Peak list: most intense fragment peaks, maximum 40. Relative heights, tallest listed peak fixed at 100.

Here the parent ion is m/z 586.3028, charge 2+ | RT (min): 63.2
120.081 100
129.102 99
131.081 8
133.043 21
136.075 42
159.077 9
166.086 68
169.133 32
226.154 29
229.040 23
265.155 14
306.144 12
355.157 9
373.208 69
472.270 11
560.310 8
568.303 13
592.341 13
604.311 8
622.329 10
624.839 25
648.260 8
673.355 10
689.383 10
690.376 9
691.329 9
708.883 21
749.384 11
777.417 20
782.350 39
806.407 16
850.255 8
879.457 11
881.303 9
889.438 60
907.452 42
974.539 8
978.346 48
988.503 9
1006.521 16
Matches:
#1 KIGEGTYGTVF (90%)
Molecular formula: C54H82N12O17 | Theoretical neutral mass: 1170.5921 Da | Share of listed intensity explained: 41% | Cleavages seen: 4 of 10 | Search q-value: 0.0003 | Protein match: Cyclin-dependent kinase 5 (CDK5, Q00535) | Protein's organism: Homo sapiens | Measured neutral mass: 1170.591 Da | Residues the ladder does not order: K1-Y7
Fragment matches:
166.086 → y1 +F
265.155 → y2 +V
749.384 → b7
806.407 → b8 +G
907.452 → b9 +T
1006.521 → b10 +V
568.303 → b6-H2O
889.438 → b9-H2O
988.503 → b10-H2O
879.457 → a9
120.081 → imm F
136.075 → imm Y

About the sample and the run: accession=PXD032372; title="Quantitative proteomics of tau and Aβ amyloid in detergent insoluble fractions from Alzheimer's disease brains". organism=Homo sapiens. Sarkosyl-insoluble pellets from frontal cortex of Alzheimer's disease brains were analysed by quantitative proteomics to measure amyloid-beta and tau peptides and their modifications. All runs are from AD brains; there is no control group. Sample details: material: frontal cortex; clinical group: Alzheimer's disease. The protease used was Lys-N. Instrument: Orbitrap Eclipse; fragmentation: HCD.